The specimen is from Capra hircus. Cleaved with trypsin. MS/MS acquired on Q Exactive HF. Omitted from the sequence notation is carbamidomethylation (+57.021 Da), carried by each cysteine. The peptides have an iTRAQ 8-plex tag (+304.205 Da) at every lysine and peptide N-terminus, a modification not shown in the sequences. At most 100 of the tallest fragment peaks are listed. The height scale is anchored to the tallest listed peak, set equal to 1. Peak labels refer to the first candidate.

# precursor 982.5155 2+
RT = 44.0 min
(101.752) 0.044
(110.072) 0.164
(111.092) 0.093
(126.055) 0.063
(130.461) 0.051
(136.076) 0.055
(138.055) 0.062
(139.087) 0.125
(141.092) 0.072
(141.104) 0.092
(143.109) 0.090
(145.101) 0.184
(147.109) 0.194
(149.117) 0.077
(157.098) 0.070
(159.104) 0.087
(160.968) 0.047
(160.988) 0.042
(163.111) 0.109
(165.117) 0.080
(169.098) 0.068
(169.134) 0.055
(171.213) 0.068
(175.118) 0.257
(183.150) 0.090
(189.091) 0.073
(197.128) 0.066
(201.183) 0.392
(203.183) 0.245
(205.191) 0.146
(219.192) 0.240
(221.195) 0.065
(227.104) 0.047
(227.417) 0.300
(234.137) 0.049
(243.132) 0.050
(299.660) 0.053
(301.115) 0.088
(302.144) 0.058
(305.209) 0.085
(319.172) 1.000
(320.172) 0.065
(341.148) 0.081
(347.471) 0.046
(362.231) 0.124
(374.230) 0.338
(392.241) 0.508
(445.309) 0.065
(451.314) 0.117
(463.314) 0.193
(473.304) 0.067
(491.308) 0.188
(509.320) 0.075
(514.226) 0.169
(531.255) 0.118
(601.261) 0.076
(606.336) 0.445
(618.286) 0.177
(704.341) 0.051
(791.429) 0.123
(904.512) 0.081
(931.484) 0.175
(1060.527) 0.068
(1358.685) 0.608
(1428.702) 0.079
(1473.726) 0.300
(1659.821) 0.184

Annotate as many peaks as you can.
y1 +R: 175.118
y3 +GS: 319.172
y5 +PD: 531.255
y6 +S: 618.286
y9 +SLI: 931.484
y10 +E: 1060.527
y13 +GQI: 1358.685
y14 +N(deam): 1473.726
b1 +S: 392.241
b2 +V: 491.308
b3 +N(deam): 606.336
b5 +GQ: 791.429
b6 +I: 904.512
y3-NH3: 302.144
y5-NH3: 514.226
y6-NH3: 601.261
b2-H2O: 473.304
a2: 463.314
internal-IE: 243.132
internal-N(deam)GQ: 301.115

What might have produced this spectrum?
SVN(deam)GQIESLISPDGSR
Chance of being right: 99%

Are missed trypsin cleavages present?
No, none.

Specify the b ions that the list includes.
b1, b2, b3, b5 and b6.